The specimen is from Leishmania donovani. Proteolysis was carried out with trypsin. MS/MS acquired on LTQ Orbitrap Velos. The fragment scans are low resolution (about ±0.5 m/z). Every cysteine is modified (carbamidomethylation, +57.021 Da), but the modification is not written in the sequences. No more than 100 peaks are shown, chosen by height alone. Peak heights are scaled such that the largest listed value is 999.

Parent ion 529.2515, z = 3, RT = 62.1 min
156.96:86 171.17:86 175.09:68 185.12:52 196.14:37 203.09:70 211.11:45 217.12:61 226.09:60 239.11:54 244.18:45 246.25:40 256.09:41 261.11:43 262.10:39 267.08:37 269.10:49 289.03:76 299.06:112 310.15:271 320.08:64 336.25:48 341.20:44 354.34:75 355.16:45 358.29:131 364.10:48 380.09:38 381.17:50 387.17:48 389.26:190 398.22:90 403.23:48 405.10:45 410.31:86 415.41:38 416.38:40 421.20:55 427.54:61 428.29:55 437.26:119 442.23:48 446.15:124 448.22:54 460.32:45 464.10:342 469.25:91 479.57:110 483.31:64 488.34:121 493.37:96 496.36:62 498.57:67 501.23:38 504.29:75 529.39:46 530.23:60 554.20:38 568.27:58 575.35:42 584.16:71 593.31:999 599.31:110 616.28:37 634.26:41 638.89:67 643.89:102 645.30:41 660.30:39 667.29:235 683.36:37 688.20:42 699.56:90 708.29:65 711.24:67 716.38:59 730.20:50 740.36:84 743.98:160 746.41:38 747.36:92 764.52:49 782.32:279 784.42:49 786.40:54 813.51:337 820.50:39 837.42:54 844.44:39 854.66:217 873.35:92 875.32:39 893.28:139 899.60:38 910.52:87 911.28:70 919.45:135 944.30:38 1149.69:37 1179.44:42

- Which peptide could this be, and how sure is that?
  VAEHMVHDYDLEK (confident)

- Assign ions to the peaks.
  y3 389.26, y4 504.29, y6 782.32, y9^2 575.35, y10^2 643.89, y11^2 708.29, y12^2 743.98, b2 171.17, b4 437.26, b5 568.27, b10^2 599.31, y11-18^2 699.56, b7-18 786.40, y5 or b6 667.29, y7 or b8 919.45

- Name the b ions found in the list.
  b2, b4, b5 and b10.